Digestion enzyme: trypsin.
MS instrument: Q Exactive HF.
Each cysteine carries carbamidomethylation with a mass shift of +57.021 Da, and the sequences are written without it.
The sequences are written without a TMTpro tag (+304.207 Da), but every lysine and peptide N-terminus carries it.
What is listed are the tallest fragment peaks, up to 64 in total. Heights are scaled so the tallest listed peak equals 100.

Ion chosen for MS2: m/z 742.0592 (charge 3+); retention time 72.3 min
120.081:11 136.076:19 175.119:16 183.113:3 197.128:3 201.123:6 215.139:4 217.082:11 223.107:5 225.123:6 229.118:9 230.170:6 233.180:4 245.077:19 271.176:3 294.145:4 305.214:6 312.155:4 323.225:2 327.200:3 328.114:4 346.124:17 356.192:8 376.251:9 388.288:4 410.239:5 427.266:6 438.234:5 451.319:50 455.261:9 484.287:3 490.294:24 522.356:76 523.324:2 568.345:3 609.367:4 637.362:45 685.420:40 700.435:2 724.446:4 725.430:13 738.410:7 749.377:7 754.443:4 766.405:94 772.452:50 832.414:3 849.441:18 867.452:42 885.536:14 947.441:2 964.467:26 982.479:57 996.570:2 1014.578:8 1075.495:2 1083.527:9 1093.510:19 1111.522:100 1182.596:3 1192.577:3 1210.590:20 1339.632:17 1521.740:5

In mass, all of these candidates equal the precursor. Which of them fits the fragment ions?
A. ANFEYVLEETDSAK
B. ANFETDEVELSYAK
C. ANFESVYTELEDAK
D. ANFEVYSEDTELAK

Option B.

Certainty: 0.99
Annotated peaks: immonium F (120.08), immonium Y (136.08), int(LS-H2O) (183.11), int(LS) (201.12), int(TD) (217.08), int(EV) (229.12), int(DE) (245.08), whole tag (305.21), int(ETD-H2O) (328.11), int(ETD) (346.12), b1 (376.25), y1 (451.32), b2 (490.29), y2 (522.36), a3 (609.37), b3 (637.36), y3 (685.42), a4 (738.41), b4-NH3 (749.38), y4-H2O (754.44), b4 (766.41), y4 (772.45), b5-H2O (849.44), b5 (867.45), y5 (885.54), b6-H2O (964.47), b6 (982.48), y6-H2O (996.57), y6 (1014.58), a7 (1083.53), b7-H2O (1093.51), b7 (1111.52), a8 (1182.60), b8-H2O (1192.58), b8 (1210.59), b9 (1339.63), b11-H2O (1521.74)